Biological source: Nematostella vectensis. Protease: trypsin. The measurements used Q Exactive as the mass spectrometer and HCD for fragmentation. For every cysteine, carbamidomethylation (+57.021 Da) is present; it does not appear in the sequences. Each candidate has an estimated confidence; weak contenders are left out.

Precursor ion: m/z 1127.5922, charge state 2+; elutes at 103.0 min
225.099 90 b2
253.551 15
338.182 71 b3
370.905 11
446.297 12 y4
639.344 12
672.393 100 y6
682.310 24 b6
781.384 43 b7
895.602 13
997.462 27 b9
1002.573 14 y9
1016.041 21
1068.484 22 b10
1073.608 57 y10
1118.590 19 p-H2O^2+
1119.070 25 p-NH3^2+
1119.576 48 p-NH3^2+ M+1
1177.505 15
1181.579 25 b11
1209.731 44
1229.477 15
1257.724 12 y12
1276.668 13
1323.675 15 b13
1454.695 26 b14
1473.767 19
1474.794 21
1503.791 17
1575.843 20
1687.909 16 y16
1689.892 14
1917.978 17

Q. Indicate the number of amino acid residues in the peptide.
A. 21 residues in total.

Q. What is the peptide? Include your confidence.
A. SHLTQDVTDAIAAMKPESVLK, 99%

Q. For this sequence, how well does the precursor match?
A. The error is +1.0 ppm, given a calculated m/z of 1127.5910.

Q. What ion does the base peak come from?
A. Peak at m/z 672.393, assigned y6: the last 6 residues (PESVLK), charge 1+.

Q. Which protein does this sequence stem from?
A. 3'(2'),5'-bisphosphate nucleotidase 1 (NEMVEDRAFT_v1g210710, A7SDS6), residues 203 to 223.